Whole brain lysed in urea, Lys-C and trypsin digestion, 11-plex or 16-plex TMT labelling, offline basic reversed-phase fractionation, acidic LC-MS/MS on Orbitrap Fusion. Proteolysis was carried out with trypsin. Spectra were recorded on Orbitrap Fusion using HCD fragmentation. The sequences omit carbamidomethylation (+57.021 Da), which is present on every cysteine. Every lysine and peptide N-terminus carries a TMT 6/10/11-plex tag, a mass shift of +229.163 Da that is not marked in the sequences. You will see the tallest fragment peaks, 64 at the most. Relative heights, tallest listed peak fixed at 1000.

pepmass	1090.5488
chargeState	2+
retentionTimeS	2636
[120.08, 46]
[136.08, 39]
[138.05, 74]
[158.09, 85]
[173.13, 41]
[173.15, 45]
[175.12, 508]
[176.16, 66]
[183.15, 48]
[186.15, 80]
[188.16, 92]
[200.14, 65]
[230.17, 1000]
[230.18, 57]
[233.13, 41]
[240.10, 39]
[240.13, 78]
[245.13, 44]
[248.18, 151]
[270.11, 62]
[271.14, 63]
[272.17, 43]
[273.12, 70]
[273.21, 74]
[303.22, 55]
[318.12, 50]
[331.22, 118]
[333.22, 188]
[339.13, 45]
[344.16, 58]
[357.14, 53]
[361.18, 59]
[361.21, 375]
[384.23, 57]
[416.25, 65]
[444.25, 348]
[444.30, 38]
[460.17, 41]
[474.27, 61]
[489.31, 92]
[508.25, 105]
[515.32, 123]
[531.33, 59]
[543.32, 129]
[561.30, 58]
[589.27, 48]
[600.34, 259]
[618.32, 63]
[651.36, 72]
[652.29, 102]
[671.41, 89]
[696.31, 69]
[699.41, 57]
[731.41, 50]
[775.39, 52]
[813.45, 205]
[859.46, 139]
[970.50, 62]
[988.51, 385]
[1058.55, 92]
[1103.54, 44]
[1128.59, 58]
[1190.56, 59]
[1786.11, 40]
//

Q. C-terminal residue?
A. Arginine, i.e. R.

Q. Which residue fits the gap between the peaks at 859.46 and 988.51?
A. The distance between the peaks is 129.05, which fits the residue mass of glutamate (E), 129.04.

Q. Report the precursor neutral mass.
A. Applying (m/z − 1.00728) × 2 yields 2179.083 Da.

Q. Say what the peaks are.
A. y(1)+ +R (175.12), y(3)+ +AD (361.18), y(4)+ +I (474.27), y(5)+ +S (561.30), y(6)+ +G (618.32), y(7)+ +L (731.41), y(8)+ +Q (859.46), y(9)+ +E (988.51), y(10)+ +D (1103.54), y(11)+ +S (1190.56), b(1)+ +M (361.21), b(2)+ +M[Oxidation] (508.25), y(1)-NH3+ (158.09), y(2)-NH3+ (273.12), y(3)-NH3+ (344.16), y(9)-H2O+ (970.50), b(2)-CH4SO+ (444.25), b(3)-CH4SO+ (543.32), b(4)-CH4SO+ (600.34), b(5)-CH4SO+ (699.41), b(6)-CH4SO+ (813.45), b(9)-CH4SO+ (1128.59), a(1)+ (333.22), precursor-CH4SO++ (1058.55), int. GVN (271.14), int. GVNI (384.23), int. SDEQ (460.17), intact tag (230.17)

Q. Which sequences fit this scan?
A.
1. MM[Oxidation]VGVNISDEQLGSIADR (probable, 95%)
2. M[Oxidation]MVGVNISDEQLGSIADR (outside chance, 5%)

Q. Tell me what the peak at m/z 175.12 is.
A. The peak at m/z 175.12 is y(1)+: the last residue (R), charge 1+.

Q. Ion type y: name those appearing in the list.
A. y1, y3, y4, y5, y6, y7, y8, y9, y10 and y11.

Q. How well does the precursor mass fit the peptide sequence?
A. Using the theoretical m/z of 1090.5481, one obtains an error of +0.7 ppm.

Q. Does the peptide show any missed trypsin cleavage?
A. Missed sites: 0.